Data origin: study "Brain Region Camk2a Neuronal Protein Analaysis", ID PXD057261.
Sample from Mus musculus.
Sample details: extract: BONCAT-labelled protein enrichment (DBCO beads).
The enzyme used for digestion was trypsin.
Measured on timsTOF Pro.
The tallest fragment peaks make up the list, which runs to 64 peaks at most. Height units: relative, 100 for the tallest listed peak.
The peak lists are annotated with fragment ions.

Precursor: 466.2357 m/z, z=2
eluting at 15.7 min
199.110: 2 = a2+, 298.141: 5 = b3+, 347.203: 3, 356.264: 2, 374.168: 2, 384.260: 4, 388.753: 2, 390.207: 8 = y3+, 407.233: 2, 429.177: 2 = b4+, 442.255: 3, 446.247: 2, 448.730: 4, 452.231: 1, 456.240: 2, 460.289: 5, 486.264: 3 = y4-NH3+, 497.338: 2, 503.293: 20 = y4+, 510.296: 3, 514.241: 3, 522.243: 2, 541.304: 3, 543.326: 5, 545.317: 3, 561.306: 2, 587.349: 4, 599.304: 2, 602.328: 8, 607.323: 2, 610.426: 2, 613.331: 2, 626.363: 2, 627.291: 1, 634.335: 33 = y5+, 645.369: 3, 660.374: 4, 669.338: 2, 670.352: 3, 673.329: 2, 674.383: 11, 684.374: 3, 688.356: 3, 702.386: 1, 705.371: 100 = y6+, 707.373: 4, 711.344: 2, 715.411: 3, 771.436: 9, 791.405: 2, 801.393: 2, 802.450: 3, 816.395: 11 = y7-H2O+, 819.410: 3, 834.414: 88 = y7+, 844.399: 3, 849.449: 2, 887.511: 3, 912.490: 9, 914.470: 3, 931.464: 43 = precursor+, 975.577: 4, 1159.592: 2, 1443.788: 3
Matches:
  PEAMLQSR | 99%
Chemical formula: C38H66N12O13S; Precursor mass error: -2.6 ppm; Intensity explained: 66%; Protein match: Band 4.1-like protein 1 (Epb41l1, Q9Z2H5); Position in protein: 712-719; Precursor neutral mass: 930.457 Da; Peptide ends: one end was not made by the enzyme; Order not shown by the fragments: Q6-R8